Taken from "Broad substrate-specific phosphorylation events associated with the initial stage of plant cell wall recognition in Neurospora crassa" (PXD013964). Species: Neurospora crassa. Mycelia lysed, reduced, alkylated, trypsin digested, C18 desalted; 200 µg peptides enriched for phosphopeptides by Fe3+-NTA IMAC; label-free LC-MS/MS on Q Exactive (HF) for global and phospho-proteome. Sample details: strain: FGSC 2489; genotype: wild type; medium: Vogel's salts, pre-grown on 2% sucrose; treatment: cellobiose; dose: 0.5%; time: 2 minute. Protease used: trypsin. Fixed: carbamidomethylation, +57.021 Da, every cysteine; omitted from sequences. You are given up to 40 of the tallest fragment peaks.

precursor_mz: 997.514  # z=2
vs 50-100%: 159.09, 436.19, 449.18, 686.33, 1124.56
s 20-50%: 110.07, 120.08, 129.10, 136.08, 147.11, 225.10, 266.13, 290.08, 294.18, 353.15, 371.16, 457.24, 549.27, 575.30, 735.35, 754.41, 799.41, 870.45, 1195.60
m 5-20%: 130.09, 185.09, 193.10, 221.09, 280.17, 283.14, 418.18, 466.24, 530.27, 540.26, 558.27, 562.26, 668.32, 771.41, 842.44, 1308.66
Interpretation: GYLSHQLAPGESPSLYFK, 90%
Modifications: none | Chemical formula: C93H136N22O27 | Calculated mass: 1992.9945 Da | Backbone bonds with an ion: 9 of 17 | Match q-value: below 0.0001 | Protein match: Large ribosomal subunit protein uL15m (mrpl10, Q7SB98) | Residues: 265-282 | Protein's organism: Neurospora crassa | Observed mass: 1993.013 Da | Order not fixed by the main ion series: G1-Y2, L3-H5, P9-S12, P13-L15
What each peak is:
110.07 imm. H
120.08 imm. F
129.10 y1-H2O
130.09 y1-NH3
136.08 imm. Y
147.11 y1
185.09 int. SP
193.10 a2
221.09 b2
225.10 int. SH
266.13 int. HQ
294.18 y2
353.15 int. SHQ
371.16 int. PGES
457.24 y3
466.24 int. LSHQ
530.27 a5
540.26 b5-H2O
558.27 b5
668.32 b6-H2O
686.33 b6
754.41 y6
799.41 b7
870.45 b8
1124.56 y10
1195.60 y11